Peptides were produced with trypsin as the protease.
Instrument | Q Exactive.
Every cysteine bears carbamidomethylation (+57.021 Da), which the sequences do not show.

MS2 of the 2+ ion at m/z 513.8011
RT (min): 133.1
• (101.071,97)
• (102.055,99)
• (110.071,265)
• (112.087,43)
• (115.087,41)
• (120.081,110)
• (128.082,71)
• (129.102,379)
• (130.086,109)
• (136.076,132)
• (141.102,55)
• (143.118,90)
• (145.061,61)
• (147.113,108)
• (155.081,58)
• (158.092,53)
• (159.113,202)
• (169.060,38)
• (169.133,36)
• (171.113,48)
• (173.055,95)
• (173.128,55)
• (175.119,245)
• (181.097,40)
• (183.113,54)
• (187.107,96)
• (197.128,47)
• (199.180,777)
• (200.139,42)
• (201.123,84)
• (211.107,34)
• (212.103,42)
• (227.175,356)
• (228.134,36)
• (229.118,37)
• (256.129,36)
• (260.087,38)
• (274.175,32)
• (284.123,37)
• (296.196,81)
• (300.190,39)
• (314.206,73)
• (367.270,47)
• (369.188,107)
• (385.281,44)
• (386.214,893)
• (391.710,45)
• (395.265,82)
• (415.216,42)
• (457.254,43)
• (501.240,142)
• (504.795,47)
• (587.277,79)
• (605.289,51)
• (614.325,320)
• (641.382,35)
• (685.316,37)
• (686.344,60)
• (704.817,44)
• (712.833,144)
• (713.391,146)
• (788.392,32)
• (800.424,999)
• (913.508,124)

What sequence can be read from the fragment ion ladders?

The 2+ precursor ion, m/z 513.8011, has neutral mass 1025.588 Da.

y series, C-terminal end first, starting from the mass of water plus a proton (19.018):
y1 175.119: +156.101 = R
y3 386.214: +211.095 = a gap consistent with N + P
y4 501.240: +115.026 = D
y5 614.325: +113.085 = L/I
y6 713.391: +99.066 = V
y7 800.424: +87.033 = S
y8 913.508: +113.084 = L/I
Going from the last y ion to the whole peptide (MH+): 113.09 = L/I

The b-ion series, read from the N-terminus, with a start of 1.007 (one proton):
b2 227.175: +226.168 = possibly L/I + L/I
b3 314.206: +87.031 = S
b? 641.382: +327.176 = an open gap
End of the b ladder to MH+ - H2O: 367.20 = an open gap

These steps get as far as LLSVLD[211.095 Da]R, leaving the gaps open. Mass does not tell L from I, so L stands for either.

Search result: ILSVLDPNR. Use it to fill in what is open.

211.095: PN, 211.096 by calculation
Peptide mass: 1025.587 Da (calculated).

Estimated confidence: firm
Peak identities: 112.087 [immonium R-NH3], 158.092 [y(1)-NH3], 159.113 [internal SV-CO], 173.128 [internal LS-CO], 175.119 [y(1)], 183.113 [internal LS-H2O], 187.107 [internal SV], 199.180 [a(2)], 201.123 [internal LS], 212.103 [internal PN], 227.175 [b(2)], 229.118 [internal LD], 296.196 [b(3)-H2O], 300.190 [internal LSV], 314.206 [b(3)], 369.188 [y(3)-NH3], 386.214 [y(3)], 391.710 [y(7)-H2O^2], 395.265 [b(4)-H2O], 415.216 [internal SVLD], 457.254 [y(8)^2], 501.240 [y(4)], 504.795 [prec-H2O^2], 614.325 [y(5)], 641.382 [b(6)], 713.391 [y(6)], 800.424 [y(7)], 913.508 [y(8)]